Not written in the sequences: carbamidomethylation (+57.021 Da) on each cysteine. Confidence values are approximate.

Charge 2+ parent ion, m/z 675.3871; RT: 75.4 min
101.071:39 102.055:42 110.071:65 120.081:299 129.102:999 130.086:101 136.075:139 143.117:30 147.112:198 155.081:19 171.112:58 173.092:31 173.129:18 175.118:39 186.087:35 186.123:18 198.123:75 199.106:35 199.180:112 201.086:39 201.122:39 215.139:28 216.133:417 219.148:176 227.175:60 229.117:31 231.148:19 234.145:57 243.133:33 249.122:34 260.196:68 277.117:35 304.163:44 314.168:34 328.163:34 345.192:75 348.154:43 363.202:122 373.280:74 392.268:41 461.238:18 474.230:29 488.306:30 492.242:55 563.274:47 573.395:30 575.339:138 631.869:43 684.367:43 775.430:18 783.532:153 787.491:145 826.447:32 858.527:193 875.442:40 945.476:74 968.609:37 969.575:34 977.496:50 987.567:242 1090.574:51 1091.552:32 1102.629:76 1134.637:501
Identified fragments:
- 147.112: y1
- 260.196: y2
- 373.280: y3
- 488.306: y4
- 575.339: y5
- 787.491: y7
- 858.527: y8
- 987.567: y9
- 1134.637: y10
- 631.869: y11(2+)
- 216.133: b2
- 363.202: b3
- 492.242: b4
- 563.274: b5
- 775.430: b7
- 977.496: b9
- 1090.574: b10
- 129.102: y1-H2O
- 130.086: y1-NH3
- 198.123: b2-H2O
- 199.106: b2-NH3
- 345.192: b3-H2O
- 474.230: b4-H2O
- 173.092: internal-EA-CO
- 199.180: internal-LI-CO
- 201.086: internal-EA
- 201.122: internal-DL-CO
- 227.175: internal-LI
- 229.117: internal-DL
- 249.122: internal-FE-CO
- 277.117: internal-FE
- 314.168: internal-EAL
- 348.154: internal-FEA
- 461.238: internal-FEAL
- 102.055: imm. E
- 120.081: imm. F
Sequence: SKFEALVSDLIK (confident, 99%)
Modifications: none | Elemental formula: C62H104N14O19 | Monoisotopic mass: 1348.7602 Da | Precursor mass error: -0.4 ppm | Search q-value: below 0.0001 | Source protein: Heat shock 70 kDa protein cognate 5 (A0A7M7LL53) | Protein positions: 354-365 | Protein's organism: Nasonia vitripennis | Order not shown by the fragments: L6-V7

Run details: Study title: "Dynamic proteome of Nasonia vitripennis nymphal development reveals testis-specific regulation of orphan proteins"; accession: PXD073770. Taxonomy: Nasonia vitripennis. Proteins were digested with trypsin. The mass spectrometer used for acquisition was Q Exactive HF.